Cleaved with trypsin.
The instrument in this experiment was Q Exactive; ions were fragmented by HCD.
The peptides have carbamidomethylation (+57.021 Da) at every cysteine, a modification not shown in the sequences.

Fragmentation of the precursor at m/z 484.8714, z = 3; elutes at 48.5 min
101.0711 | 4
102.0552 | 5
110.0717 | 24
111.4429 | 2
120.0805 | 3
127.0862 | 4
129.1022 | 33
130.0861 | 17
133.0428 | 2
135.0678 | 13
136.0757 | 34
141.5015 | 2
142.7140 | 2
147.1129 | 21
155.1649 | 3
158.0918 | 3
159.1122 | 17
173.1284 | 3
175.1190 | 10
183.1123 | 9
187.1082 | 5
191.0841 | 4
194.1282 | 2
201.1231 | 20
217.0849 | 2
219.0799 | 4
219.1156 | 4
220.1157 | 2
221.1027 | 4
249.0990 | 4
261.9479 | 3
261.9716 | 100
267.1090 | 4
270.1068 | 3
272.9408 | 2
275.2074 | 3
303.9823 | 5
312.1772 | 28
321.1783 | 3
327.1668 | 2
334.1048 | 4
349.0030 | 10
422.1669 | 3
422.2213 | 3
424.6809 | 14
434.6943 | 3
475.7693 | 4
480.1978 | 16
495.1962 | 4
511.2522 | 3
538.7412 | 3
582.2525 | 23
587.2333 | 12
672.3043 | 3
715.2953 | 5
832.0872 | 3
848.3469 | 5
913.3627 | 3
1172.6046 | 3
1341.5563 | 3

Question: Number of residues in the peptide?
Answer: It contains 11 residues.

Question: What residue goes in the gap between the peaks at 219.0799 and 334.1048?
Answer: The match is aspartate (D): gap 115.0249, residue mass 115.0269.

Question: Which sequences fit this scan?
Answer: {"M[+15.9949]ADIQYQCDHR": "high"}

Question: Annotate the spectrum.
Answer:
imm. Y 136.0757
y2 312.1772
imm. H 110.0717
y4 587.2333
y1 175.1190
y5 715.2953
imm. Q 101.0711
a2 191.0841
b2 219.0799
b3 334.1048
y7-NH3++ 495.1962
b5-CH4SO 511.2522
b3-CH4SO 270.1068
y1-NH3 158.0918
imm. C(cam) 133.0428